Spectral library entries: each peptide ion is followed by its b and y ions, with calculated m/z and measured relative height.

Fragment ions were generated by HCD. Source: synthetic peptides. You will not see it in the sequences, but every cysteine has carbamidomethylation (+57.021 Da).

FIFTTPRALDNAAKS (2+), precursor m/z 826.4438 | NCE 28
[234.145 65] y2
[261.160 55] b2
[305.182 19] y3
[376.219 7] y4
[408.228 13] b3
[490.262 24] y5
[509.276 8] b4
[521.786 3] y10++
[572.309 3] y11++
[581.816 2] b10++
[605.289 5] y6
[610.324 3] b5
[622.833 10] y12++
[638.838 9] b11++
[674.356 16] b12++
[696.367 53] y13++
[709.875 5] b13++
[718.373 2] y7
[752.910 10] y14++
[773.922 8] b14++
[789.410 3] y8
[863.477 3] b7
[934.515 2] b8
[945.511 1] y9
[1042.564 26] y10
[1047.599 6] b9
[1143.612 11] y11
[1162.625 33] b10
[1244.659 15] y12
[1276.668 11] b11
[1347.706 30] b12
[1391.728 35] y13
[1418.743 100] b13

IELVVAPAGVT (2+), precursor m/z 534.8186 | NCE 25
[120.066 42] y1
[219.134 8] y2
[243.134 36] b2
[276.155 2] y3
[356.218 26] b3
[444.245 63] y5
[455.286 37] b4
[515.282 73] y6
[554.355 28] b5
[614.351 7] y7
[625.392 54] b6
[722.445 2] b7
[793.482 5] b8
[826.503 4] y9
[850.503 100] b9
[949.572 13] b10

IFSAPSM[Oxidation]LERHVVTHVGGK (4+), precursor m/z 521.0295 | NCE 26
[131.081 6] y3++
[147.113 2] y1
[204.134 1] y2
[261.156 21] y3
[261.160 21] b2
[348.192 2] b3
[349.203 1] y7++
[360.224 2] y4
[398.737 1] y8++
[497.283 1] y5
[545.317 3] y10++
[554.963 85] y15+++
[578.642 17] y16+++
[598.331 3] y6
[607.653 100] y17+++
[607.654 100] b16+++
[609.839 1] y11++
[656.676 37] y18+++
[666.381 2] y12++
[697.399 7] y7
[739.898 1] y13++
[783.414 3] y14++
[796.468 1] y8
[831.941 28] y15++
[867.459 4] y16++
[910.975 3] y17++
[910.977 3] b16++

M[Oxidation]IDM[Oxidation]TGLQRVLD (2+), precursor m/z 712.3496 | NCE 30
[134.045 7] y1
[247.129 26] y2
[261.127 60] b2
[376.154 49] b3
[502.298 39] y4
[523.189 14] b4
[539.755 82] b9++
[589.289 57] b10++
[624.237 9] b5
[630.357 42] y5
[645.831 10] b11++
[743.441 20] y6
[800.462 96] y7
[901.510 69] y8
[1048.546 46] y9
[1078.502 9] b9
[1163.573 100] y10
[1177.570 9] b10
[1276.657 9] y11

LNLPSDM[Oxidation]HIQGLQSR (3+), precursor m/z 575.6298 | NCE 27
[175.119 1] y1
[228.134 41] b2
[262.151 1] y2
[341.218 6] b3
[390.210 1] y3
[401.233 1] y7++
[469.762 1] y8++
[543.280 4] y9++
[560.315 3] y5
[600.793 3] y10++
[644.309 12] y11++
[688.374 5] y6
[692.836 100] y12++
[749.378 20] y13++
[801.458 2] y7
[806.399 5] y14++
[938.517 1] y8
[1085.552 1] y9
[1200.579 1] y10

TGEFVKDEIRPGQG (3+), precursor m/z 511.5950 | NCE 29
[159.076 59] b2
[288.119 24] b3
[358.172 18] y4
[435.187 9] b4
[500.265 40] y9++
[514.273 16] y5
[549.799 13] y10++
[588.306 10] b10++
[623.333 37] y11++
[627.357 13] y6
[636.833 5] b11++
[665.344 23] b12++
[687.854 39] y12++
[716.365 100] y13++
[729.373 12] b13++
[756.400 12] y7
[777.378 5] b7
[871.427 36] y8
[999.522 22] y9

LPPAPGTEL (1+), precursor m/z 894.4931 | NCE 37
[211.144 37] b2
[261.145 6] y2
[308.197 20] b3
[362.192 5] y3
[379.234 9] b4
[419.214 3] y4
[516.266 100] y5
[587.304 7] y6
[684.356 9] y7
[763.398 7] b8
[781.409 52] y8

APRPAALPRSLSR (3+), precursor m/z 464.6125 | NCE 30
[169.097 6] b2
[175.119 28] y1
[247.148 4] b5++
[262.151 3] y2
[282.666 5] b6++
[325.198 14] b3
[339.208 3] b7++
[358.214 7] y6++
[375.235 3] y3
[450.275 5] y8++
[462.267 18] y4
[465.785 11] b9++
[485.793 3] y9++
[493.288 8] b5
[509.301 2] b10++
[534.320 100] y10++
[564.325 50] b6
[565.843 6] b11++
[609.359 26] b12++
[618.368 24] y5
[677.409 20] b7
[715.421 1] y6

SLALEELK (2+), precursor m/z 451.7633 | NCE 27
[147.113 3] y1
[201.123 35] b2
[260.197 7] y2
[272.160 9] b3
[351.705 1] y6++
[389.239 3] y3
[408.247 2] y7++
[518.282 11] y4
[631.366 21] y5
[702.403 100] y6
[815.487 2] y7

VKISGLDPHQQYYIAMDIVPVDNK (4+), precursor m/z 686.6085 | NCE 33
[147.113 11] y1
[228.171 7] b2
[261.156 31] y2
[286.656 21] y5++
[336.190 26] y6++
[341.255 4] b3
[376.183 14] y3
[428.287 3] b4
[475.251 5] y4
[485.308 2] b5
[548.291 3] b14+++
[572.304 100] y5
[598.392 3] b6
[602.328 7] b11++
[671.372 20] y6
[683.859 18] b12++
[713.419 18] b7
[765.391 26] b13++
[821.933 21] b14++
[828.426 3] b22+++
[839.421 3] y22+++
[857.452 20] b15++
[899.483 9] y8
[922.972 4] b16++
[980.485 21] b17++
[1030.524 5] y9

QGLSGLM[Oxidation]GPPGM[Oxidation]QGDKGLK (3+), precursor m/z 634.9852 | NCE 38
[147.113 68] y1
[159.113 9] y3++
[186.087 53] b2
[260.197 13] y2
[299.171 40] b3
[317.218 49] y3
[386.203 6] b4
[443.225 5] b5
[445.313 81] y4
[446.731 5] y8++
[475.242 11] y9++
[523.769 29] y10++
[556.309 18] b6
[560.340 10] y5
[572.295 100] y11++
[600.806 36] y12++
[617.362 46] y6
[674.323 18] y13++
[745.420 21] y7
[759.376 6] y15++
[760.366 11] b8
[892.456 12] y8
[949.477 26] y9
[1046.530 83] y10
[1143.583 17] y11
[1200.604 18] y12

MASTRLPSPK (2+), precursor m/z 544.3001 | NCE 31
[147.113 19] y1
[203.085 27] b2
[244.166 80] y2
[290.117 4] b3
[331.198 7] y3
[422.721 3] b8++
[428.250 12] y4
[443.261 13] y8++
[471.247 5] b9++
[478.780 25] y9++
[541.334 6] y5
[547.266 15] b5
[660.350 22] b6
[697.436 5] y6
[757.403 8] b7
[798.483 12] y7
[844.435 100] b8
[885.515 71] y8
[956.552 44] y9

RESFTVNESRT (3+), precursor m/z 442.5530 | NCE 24
[120.066 2] y1
[260.629 1] b4++
[276.167 3] y2
[286.151 1] b2
[303.646 15] y5++
[311.153 11] b5++
[353.180 6] y6++
[360.687 1] b6++
[363.199 32] y3
[373.183 9] b3
[403.704 1] y7++
[417.709 1] b7++
[482.230 2] b8++
[492.241 29] y4
[520.251 30] b4
[585.275 1] y10++
[603.797 2] b10++
[606.284 100] y5
[621.299 72] b5
[705.353 9] y6
[720.367 16] b6
[806.400 1] y7
[834.410 2] b7

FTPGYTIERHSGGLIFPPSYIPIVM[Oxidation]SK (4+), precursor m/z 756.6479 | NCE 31
[147.113 9] y1
[234.145 5] y2
[249.123 10] b2
[345.696 39] y6++
[381.180 10] y3
[402.238 2] y7++
[480.249 17] y4
[575.812 2] y10++
[593.333 7] y5
[624.339 28] y11++
[690.385 100] y6
[702.339 6] b13++
[758.881 21] b14++
[803.470 5] y7
[815.423 32] b15++
[888.957 48] b16++
[937.483 8] b17++
[1029.526 8] b19++
[1053.565 5] y9
[1111.057 5] b20++
[1150.618 7] y10
[1247.670 4] y11
[1629.838 3] b15
[1776.907 7] b16